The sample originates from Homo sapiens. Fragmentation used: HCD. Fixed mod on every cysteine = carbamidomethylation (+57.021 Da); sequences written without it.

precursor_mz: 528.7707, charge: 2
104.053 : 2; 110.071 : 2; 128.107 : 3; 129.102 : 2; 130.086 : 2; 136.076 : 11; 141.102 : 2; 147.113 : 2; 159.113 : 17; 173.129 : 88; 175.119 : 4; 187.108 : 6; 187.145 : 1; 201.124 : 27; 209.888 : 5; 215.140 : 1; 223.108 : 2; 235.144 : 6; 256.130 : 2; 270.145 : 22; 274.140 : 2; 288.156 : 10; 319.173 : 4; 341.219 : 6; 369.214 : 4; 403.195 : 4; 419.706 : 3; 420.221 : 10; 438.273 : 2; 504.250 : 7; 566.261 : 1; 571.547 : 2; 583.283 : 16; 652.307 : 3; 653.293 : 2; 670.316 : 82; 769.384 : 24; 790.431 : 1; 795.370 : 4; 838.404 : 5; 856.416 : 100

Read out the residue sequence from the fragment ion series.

Neutral mass 1055.527 Da (precursor m/z 528.7707, 2+).

y ions in order from the C-terminus, measured from water plus a proton (19.018):
y1 175.119: +156.101 = R
y3 319.173: +144.054 = a gap that may be G + S (this step gives no order)
y4 420.221: +101.048 = T
y5 583.283: +163.062 = Y
y6 670.316: +87.033 = S
y7 769.384: +99.068 = V
y8 856.416: +87.032 = S
Step from the last y ion to MH+: 200.12 = a gap that may be L/I + S, or T + V (this step gives no order)

Start at 1.007 (a proton) and follow the b series from the N-terminus:
b2 201.124: +200.117 = a gap that may be L/I + S, or T + V (this step gives no order)
b3 288.156: +87.032 = S

Combined: <200.117>SVSYT<144.054>R. These steps give only the mass of each gap.

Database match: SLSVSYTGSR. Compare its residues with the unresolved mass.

- SL: calculated 200.116, observed 200.117
- GS: calculated 144.053, observed 144.054
Total: 1055.525 Da calculated, 1055.527 Da from the precursor.

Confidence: 0.99
Peak identities: 136.076 Imm-Y, 159.113 int. SV-CO, 173.129 a2, 175.119 y1, 187.108 int. SV, 201.124 b2, 256.130 int. SVS-H2O, 270.145 b3-H2O, 274.140 int. SVS, 288.156 b3, 319.173 y3, 369.214 b4-H2O, 403.195 y4-NH3, 419.706 y8-H2O++, 420.221 y4, 566.261 y5-NH3, 583.283 y5, 652.307 y6-H2O, 653.293 y6-NH3, 670.316 y6, 769.384 y7, 838.404 y8-H2O, 856.416 y8